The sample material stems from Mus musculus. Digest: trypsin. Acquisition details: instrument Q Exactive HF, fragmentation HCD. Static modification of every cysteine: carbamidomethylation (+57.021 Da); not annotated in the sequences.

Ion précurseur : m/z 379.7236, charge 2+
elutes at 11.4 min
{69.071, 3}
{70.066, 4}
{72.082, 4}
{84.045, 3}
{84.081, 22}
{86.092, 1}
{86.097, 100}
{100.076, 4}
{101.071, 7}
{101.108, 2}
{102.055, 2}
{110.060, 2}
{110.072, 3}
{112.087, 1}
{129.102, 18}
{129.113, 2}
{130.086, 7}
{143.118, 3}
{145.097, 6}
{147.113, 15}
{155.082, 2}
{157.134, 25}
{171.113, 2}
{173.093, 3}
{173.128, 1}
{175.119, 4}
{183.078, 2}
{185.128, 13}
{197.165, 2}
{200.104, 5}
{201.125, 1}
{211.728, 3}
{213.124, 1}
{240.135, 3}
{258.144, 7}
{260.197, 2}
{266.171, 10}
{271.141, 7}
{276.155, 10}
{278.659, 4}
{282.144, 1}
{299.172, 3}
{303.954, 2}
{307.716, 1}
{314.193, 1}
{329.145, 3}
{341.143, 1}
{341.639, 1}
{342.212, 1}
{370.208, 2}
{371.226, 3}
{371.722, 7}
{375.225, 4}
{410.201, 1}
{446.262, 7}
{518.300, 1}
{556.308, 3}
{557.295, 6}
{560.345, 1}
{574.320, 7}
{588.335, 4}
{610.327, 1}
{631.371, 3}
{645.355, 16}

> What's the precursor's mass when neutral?
The expression (m/z − 1.00728) × 2 evaluates to 757.433 Da.

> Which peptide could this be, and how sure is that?
1. IAQAVEK (99%)

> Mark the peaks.
72.082 immonium V, 84.045 immonium E-H2O, 84.081 immonium K-NH3, 86.097 immonium L/I, 101.071 immonium Q, 101.108 immonium K, 102.055 immonium E, 129.102 y1-H2O, 130.086 y1-NH3, 143.118 internal AV-CO, 147.113 y1, 157.134 a2, 171.113 internal AV, 185.128 b2, 200.104 internal AQ, 258.144 y2-H2O, 271.141 internal AQA, 276.155 y2, 278.659 y5-H2O(2+), 299.172 internal QAV, 370.208 internal AQAV, 375.225 y3, 446.262 y4, 556.308 y5-H2O, 557.295 y5-NH3, 574.320 y5, 645.355 y6

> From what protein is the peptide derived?
Beta-enolase (Eno3, P21550), residues 328 to 334.

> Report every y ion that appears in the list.
y1, y2, y3, y4, y5 and y6.

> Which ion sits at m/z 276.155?
The ion y2 gives the peak at m/z 276.155; it corresponds to the last 2 residues (EK), charge 1+.

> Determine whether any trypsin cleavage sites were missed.
No missed sites.